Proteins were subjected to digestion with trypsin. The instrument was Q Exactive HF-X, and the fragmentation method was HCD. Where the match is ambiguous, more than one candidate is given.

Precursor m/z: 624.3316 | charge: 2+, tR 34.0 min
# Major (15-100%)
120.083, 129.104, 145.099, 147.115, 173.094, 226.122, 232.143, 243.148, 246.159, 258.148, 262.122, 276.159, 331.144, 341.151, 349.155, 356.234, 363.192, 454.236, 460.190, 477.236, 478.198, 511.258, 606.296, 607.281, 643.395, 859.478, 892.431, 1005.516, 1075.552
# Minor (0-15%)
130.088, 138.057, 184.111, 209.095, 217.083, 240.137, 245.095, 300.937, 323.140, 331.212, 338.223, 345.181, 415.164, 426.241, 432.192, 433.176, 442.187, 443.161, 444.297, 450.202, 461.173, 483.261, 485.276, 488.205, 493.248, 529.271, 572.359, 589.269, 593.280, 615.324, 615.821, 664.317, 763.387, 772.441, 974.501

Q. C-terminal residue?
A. R = arginine.

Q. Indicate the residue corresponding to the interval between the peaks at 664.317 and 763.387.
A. Observed difference: 99.070. Matching residue: valine (V). Residue mass: 99.068.

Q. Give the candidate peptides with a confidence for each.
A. NKIEVAMTDAR
Reliability: almost certain
Runners-up: none in contention

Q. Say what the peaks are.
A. {"y2": 246.159, "y5": 593.280, "y6": 664.317, "y7": 763.387, "y8": 892.431, "y9": 1005.516, "b2": 243.148, "b3": 356.234, "b4": 485.276, "b2-NH3": 226.122, "b3-H2O": 338.223, "b9-NH3(2+)": 493.248, "prec-H2O(2+)": 615.324, "prec-NH3(2+)": 615.821}